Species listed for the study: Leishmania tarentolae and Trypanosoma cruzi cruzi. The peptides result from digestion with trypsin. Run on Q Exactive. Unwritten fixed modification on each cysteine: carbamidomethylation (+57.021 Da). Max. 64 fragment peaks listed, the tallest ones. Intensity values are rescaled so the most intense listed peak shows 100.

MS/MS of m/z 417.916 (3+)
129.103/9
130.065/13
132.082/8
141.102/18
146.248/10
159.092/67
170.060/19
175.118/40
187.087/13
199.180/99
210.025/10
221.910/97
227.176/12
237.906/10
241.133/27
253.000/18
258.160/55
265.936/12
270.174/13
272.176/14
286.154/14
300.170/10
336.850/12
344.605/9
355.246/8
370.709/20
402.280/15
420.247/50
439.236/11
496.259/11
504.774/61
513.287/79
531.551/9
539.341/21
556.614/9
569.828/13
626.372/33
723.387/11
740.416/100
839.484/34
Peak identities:
ion	m/z
y1 +R	175.118
y3 +VK	402.280
y4 +H	539.341
y4(2+)	270.174
y6 +NS	740.416
y6(2+)	370.709
y7 +V	839.484
y7(2+)	420.247
y8(2+) +W	513.287
y9(2+) +L	569.828
b2 +LL	227.176
b5 +WVN	626.372
y6-NH3	723.387
y8-NH3(2+)	504.774
a2	199.180
WV-CO internal	258.160
LW-CO internal	272.176
WV internal	286.154
LW internal	300.170
immonium W	159.092
Match: LLWVNSHVKR, probability 0.99
PTMs: none; Chemical formula: C58H94N18O13; Calculated monoisotopic mass: 1250.7248 Da; Share of listed intensity explained: 69%; Backbone bonds with an ion: 8 of 9; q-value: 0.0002